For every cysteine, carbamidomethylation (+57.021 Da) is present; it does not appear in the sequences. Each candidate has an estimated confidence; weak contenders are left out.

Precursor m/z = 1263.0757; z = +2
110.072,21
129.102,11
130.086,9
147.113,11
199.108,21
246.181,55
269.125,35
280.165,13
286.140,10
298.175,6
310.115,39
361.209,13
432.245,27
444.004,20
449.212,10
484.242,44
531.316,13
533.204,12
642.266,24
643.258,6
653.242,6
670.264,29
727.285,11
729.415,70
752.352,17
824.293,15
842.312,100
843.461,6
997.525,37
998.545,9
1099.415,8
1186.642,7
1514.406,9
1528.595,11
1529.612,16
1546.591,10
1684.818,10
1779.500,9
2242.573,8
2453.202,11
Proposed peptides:
- MSENAHGDPCTLTNPGNPTVADVK (99%)
Calculated mass: 2524.1322 Da
Precursor error: +1.8 ppm
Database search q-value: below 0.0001
Precursor neutral mass: 2524.137 Da
Order not shown by the fragments: M1-A5, P9-N14, P15-G16, P18-T19
Fragment matches:
m/z 842.312: b8+
m/z 729.415: y7+
m/z 246.181: y2+
m/z 484.242: int(PTVAD)
m/z 310.115: int(HGD)
m/z 997.525: y10+
m/z 269.125: int(NPG)
m/z 670.264: b6+
m/z 432.245: y4+
m/z 642.266: a6+
m/z 110.072: imm(H)
m/z 199.108: int(PT)
m/z 824.293: b8-H2O+
m/z 531.316: y5+
m/z 280.165: int(PTV-H2O)
m/z 361.209: y3+
m/z 533.204: b5+
m/z 147.113: y1+
m/z 727.285: b7+
m/z 129.102: y1-H2O+
m/z 286.140: int(VAD)
m/z 130.086: y1-NH3+
m/z 843.461: y8+
m/z 298.175: int(PTV)
m/z 653.242: b6-NH3+

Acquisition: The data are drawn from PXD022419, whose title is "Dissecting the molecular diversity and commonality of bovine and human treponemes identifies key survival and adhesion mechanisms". Sample conditions: material: cell pellet. Cleaved with trypsin. Instrument = Q Exactive.